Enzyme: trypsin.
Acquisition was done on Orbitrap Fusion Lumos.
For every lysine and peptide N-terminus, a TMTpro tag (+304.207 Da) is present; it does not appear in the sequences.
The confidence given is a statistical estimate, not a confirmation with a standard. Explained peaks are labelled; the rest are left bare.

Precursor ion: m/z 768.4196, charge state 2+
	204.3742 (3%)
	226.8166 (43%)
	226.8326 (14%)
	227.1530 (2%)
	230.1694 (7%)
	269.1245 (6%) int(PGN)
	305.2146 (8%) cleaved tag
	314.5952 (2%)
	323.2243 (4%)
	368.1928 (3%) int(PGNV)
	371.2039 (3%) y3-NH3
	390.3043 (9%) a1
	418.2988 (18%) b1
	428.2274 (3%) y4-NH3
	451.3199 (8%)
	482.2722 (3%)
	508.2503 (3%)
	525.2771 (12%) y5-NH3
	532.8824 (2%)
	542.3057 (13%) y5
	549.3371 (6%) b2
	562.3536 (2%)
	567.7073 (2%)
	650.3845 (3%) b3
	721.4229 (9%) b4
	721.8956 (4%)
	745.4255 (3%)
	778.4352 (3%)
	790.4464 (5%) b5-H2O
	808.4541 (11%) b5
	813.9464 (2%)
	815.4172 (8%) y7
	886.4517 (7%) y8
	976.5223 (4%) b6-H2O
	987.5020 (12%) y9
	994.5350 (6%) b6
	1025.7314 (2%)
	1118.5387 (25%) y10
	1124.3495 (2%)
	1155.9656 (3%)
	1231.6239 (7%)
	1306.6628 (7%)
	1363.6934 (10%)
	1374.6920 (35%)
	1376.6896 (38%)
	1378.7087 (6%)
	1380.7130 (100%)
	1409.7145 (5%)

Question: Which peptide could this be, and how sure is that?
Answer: LMTASWPGNVR (confident)

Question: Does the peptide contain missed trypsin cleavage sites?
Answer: Zero.